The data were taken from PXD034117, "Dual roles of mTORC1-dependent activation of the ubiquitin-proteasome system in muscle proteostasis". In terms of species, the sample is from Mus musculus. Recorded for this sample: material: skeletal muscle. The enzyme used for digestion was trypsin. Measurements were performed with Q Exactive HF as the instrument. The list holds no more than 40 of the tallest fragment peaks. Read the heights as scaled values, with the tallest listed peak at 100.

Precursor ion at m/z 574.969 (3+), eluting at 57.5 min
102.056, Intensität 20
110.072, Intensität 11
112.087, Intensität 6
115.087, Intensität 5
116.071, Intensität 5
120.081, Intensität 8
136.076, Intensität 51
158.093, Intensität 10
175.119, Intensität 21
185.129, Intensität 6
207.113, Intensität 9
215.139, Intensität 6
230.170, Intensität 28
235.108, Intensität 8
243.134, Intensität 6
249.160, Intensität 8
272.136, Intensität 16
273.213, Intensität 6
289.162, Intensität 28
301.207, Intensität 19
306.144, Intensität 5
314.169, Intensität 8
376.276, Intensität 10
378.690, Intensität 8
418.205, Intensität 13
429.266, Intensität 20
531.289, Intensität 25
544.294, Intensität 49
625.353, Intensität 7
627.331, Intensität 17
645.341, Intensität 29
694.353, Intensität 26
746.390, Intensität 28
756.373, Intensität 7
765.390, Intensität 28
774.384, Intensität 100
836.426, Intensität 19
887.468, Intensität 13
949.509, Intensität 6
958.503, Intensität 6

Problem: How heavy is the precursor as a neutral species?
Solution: M = (m/z − 1.00728) × 3 = 1721.885 Da.

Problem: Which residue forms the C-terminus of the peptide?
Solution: Residue: arginine (R).

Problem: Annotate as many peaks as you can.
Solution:
175.119,y1
289.162,y2
418.205,y3
531.289,y4
694.353,y5
765.390,y6
836.426,y7
949.509,y8
301.207,b1
429.266,b2
544.294,b3
645.341,b4
774.384,b5
887.468,b6
958.503,b7
158.093,y1-NH3
272.136,y2-NH3
627.331,b4-H2O
756.373,b5-H2O
273.213,a1
746.390,a5
185.129,int. LA
207.113,int. AY-CO
215.139,int. EL-CO
235.108,int. AY
243.134,int. EL
306.144,int. AAY
314.169,int. ELA
102.056,immonium E
112.087,immonium R-NH3
136.076,immonium Y
230.170,whole tag

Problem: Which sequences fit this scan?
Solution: [+229.1629]-AQDTELAAYLENR, 0.99

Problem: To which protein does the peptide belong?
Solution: Diacylglycerol kinase zeta (Dgkz, Q80UP3), residues 902 to 914.

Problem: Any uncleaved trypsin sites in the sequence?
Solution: Missed cleavages: none.

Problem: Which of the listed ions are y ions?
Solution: y1, y2, y3, y4, y5, y6, y7 and y8.

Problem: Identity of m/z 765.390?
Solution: The peak at m/z 765.390 belongs to y6, i.e. the last 6 residues (AYLENR), charge 1+.